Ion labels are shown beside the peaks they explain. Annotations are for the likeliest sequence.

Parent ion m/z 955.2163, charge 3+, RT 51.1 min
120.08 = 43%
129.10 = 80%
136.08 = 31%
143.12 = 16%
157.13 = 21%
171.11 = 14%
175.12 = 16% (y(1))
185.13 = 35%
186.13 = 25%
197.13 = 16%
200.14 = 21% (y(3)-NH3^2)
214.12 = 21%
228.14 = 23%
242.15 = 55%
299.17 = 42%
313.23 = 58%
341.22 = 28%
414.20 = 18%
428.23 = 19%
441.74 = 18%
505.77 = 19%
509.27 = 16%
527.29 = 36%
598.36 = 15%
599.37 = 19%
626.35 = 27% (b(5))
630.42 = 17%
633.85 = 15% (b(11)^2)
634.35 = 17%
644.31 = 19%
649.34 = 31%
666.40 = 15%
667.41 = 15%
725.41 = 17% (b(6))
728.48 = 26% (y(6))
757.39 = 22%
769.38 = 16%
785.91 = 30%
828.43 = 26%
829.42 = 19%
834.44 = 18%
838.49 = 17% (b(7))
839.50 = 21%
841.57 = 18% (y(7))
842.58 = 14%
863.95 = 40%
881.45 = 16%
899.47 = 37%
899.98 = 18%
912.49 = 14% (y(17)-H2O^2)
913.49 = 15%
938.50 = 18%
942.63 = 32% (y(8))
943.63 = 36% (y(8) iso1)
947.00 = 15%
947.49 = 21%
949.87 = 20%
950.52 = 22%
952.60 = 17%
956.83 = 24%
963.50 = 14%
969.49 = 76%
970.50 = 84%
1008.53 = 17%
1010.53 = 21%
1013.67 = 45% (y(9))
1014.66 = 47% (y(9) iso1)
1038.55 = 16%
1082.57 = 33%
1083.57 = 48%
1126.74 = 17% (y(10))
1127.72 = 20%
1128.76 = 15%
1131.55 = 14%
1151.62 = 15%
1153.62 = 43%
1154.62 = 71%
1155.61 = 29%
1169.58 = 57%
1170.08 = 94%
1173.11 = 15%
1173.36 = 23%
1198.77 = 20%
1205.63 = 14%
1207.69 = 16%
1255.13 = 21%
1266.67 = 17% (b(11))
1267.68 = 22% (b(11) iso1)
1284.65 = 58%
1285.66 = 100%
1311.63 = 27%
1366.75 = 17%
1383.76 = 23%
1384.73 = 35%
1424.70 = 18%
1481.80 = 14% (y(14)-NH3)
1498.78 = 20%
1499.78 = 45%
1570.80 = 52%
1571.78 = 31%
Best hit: MQRPLVIIAEDVDGEALATLVVNKLR
Conf.: very likely, 90%
Mods: none
Formula: C126H219N35O38S
Precursor mass error: +9.4 ppm
Share of listed intensity explained: 14%
Source protein: Chaperonin GroEL (groEL, Q72AL6)
Protein's organism: Nitratidesulfovibrio vulgaris
Measured neutral mass: 2862.627 Da
Residues the ladder does not order: M1-L5, I8-D11, V12-A16, V21-L25

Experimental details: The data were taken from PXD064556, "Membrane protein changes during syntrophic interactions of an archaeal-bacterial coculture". Species listed for the study: Nitratidesulfovibrio vulgaris str. Hildenborough and Methanococcus maripaludis S2. Sample details: material: whole cells; medium: CCMA medium, anaerobic, 37 °C; time: stationary phase. Enzymatic digestion was performed using trypsin. Measured on Orbitrap Exploris 480 (HCD).